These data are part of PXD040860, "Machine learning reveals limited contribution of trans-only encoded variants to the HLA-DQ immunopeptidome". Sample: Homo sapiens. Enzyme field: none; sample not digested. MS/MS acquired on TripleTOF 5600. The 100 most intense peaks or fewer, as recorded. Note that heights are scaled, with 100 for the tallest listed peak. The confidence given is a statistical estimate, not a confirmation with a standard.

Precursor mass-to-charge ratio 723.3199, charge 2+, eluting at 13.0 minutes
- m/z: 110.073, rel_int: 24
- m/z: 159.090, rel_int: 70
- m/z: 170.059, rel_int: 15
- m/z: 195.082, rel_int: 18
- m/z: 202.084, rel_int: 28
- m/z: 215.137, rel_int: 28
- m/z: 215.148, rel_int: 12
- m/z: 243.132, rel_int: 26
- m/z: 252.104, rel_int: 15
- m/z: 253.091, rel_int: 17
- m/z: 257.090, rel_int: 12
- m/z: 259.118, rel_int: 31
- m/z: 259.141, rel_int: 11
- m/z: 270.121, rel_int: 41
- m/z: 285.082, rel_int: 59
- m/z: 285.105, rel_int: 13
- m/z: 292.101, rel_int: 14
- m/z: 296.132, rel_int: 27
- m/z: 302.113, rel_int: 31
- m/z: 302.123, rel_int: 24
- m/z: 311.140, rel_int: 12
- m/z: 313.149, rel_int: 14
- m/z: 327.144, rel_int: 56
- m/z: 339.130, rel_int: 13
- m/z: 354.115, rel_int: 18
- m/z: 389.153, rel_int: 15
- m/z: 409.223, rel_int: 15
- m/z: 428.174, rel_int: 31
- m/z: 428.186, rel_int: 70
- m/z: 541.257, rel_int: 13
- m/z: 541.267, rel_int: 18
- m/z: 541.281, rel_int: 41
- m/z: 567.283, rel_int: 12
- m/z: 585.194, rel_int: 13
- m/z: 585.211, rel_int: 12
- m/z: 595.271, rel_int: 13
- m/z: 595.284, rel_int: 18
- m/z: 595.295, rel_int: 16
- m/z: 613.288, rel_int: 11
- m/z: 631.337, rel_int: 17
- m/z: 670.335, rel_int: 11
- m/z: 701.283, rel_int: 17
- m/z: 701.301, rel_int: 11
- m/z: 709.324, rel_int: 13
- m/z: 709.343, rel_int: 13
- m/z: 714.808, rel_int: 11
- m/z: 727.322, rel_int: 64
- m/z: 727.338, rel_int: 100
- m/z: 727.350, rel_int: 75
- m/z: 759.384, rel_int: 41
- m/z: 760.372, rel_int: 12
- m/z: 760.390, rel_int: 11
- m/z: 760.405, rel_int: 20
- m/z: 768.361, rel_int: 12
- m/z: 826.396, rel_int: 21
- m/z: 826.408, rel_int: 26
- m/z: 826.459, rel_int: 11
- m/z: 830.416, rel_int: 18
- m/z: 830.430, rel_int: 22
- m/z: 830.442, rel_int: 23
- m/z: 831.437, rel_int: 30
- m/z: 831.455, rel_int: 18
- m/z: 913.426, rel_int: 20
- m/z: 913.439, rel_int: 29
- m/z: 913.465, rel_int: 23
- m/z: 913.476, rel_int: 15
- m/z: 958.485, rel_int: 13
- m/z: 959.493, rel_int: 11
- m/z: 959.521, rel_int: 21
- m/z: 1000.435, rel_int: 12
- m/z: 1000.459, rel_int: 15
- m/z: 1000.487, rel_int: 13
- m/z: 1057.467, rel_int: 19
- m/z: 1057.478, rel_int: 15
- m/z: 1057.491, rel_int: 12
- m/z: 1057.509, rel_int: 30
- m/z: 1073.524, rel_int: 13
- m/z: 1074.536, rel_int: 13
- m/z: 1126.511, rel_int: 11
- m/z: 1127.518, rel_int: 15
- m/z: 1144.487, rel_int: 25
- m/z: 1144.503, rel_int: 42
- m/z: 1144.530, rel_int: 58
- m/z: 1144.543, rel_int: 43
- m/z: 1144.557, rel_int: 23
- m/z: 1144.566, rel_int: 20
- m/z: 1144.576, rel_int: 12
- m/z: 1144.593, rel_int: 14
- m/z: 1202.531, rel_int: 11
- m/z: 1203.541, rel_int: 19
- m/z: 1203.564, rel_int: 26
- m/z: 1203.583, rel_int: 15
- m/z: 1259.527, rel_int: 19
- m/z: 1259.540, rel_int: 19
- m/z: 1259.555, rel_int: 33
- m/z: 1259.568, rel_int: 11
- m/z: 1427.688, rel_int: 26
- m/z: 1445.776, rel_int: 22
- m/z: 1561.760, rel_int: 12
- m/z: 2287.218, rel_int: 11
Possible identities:
1) WDSGSSVGEITGHN | 0.99
Monoisotopic mass: 1444.6219 Da
Error: +2.3 ppm
Intensity explained: 31%
Backbone bonds with an ion: 11 of 13
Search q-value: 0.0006
Protein's organism: Homo sapiens
Peak identities: 727.34 -> y7, 159.09 -> imm(W), 428.19 -> y4, 1144.53 -> y12, 327.14 -> y3, 270.12 -> y2, 1259.56 -> y13, 302.11 -> b2, 913.44 -> y9, 826.41 -> y8, 110.07 -> imm(H), 541.27 -> y5, 253.09 -> y2-NH3, 701.28 -> b7-H2O, 1127.52 -> y12-NH3, 389.15 -> b3, 409.22 -> internal-ITGH, 1000.46 -> y10, 709.32 -> y7-H2O, 1000.44 -> b10-H2O, 1057.49 -> y11, 1126.51 -> y12-H2O, 714.81 -> prec-NH3^2
Looks chimeric with: LEEDGAAGAGWVRGG (2+), giving 243.13 -> b2, 631.34 -> y6, 830.43 -> y9, 958.49 -> y11, 1057.47 -> b11